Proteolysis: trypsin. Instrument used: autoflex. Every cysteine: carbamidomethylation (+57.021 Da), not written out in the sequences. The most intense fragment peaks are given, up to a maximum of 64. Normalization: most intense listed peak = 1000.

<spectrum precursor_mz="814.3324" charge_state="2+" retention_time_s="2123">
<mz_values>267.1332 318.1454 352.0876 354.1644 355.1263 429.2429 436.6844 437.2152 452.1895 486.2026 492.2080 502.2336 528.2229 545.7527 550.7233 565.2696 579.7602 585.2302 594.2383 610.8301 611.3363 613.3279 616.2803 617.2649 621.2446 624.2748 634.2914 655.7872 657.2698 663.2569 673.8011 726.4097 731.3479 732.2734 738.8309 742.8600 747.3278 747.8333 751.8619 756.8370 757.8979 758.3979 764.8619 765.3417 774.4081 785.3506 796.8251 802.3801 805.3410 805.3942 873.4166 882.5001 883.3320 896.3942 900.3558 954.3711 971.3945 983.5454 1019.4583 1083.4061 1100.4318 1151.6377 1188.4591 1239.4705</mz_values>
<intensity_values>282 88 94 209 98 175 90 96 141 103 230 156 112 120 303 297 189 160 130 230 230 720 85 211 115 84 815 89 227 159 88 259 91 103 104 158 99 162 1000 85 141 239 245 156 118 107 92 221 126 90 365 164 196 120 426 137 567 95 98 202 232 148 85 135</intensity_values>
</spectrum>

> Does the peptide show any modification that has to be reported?
Yes, phosphorylation on S6.

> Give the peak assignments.
267.13 → y2 +TF
354.16 → y3 +S
528.22 → y5 +SS
657.27 → y6 +E
896.39 → y9 +PAA
452.19 → b4
565.27 → b5 +L
732.27 → b6 +S[Phospho]
900.36 → b8 +PA
971.39 → b9 +A
486.20 → b9²⁺
1100.43 → b10 +E
550.72 → b10²⁺
594.24 → b11²⁺ +S
634.29 → b6-H3PO4
731.35 → b7-H3PO4
802.38 → b8-H3PO4
883.33 → b8-NH3
873.42 → b9-H3PO4
954.37 → b9-NH3
437.22 → b9-H3PO4²⁺
1083.41 → b10-NH3
585.23 → b11-H2O²⁺
765.34 → p-H3PO4²⁺

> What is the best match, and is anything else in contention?
QAHDLS[Phospho]PAAESSSTF
Est. probability: 99%

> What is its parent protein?
Supervillin (SVIL, O95425), residues 216 to 230.